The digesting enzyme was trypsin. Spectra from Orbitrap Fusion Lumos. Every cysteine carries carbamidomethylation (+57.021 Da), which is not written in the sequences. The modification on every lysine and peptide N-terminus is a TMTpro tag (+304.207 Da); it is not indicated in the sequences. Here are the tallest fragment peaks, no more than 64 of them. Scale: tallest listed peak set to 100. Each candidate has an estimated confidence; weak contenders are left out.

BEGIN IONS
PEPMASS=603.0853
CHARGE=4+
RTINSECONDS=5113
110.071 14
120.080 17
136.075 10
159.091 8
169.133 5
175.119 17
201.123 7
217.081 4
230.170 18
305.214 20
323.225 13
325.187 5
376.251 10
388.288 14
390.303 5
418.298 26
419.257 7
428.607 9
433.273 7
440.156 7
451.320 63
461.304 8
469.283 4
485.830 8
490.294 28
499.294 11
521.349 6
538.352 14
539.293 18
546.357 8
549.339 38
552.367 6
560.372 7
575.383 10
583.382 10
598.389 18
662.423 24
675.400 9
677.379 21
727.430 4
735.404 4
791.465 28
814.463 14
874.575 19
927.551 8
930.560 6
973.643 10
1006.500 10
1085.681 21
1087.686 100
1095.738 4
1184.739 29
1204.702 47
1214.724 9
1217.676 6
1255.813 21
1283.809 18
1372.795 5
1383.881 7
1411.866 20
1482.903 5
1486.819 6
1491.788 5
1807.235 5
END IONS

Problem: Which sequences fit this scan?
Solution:
1) LMIEMDGTEN(deam)KSK 99%

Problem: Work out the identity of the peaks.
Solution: {"y_1": 451.320, "b_2": 549.339, "b_4": 791.465, "b_1": 418.298, "b_3": 662.423, "y_4": 1085.681, "EN(deam)K internal": 677.379, "intact tag": 305.214, "y_2": 538.352, "y_5": 1214.724, "y_3(2+)": 485.830, "a_2": 521.349, "a_1": 390.303, "y_7": 1372.795, "y_8-18(2+)": 735.404}

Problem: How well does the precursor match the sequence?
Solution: With a calculated m/z of 603.0851, the error comes to +0.3 ppm.

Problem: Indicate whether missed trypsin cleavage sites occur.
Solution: Cleavage did not occur after K11; the total is 1.